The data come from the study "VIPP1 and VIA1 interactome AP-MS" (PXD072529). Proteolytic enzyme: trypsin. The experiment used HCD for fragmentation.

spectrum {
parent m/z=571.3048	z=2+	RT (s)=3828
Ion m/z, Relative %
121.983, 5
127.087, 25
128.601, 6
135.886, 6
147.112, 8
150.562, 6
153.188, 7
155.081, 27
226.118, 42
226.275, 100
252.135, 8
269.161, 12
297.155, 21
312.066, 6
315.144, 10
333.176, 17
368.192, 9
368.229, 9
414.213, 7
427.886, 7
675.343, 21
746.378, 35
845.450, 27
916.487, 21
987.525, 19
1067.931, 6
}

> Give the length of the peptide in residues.
12 amino acid residues.

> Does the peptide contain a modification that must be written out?
None to report.

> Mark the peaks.
147.112: y1 | 333.176: y3 | 675.343: y6 | 746.378: y7 | 845.450: y8 | 916.487: y9 | 987.525: y10 | 155.081: b2 | 226.118: b3 | 297.155: b4 | 127.087: a2 | 269.161: a4 | 315.144: internal-AGW | 414.213: internal-VAGW

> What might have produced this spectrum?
{"GPAAVAGWVADK": 0.99}

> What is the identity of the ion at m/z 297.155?
The peak at m/z 297.155 belongs to b4, i.e. the first 4 residues (GPAA), charge 1+.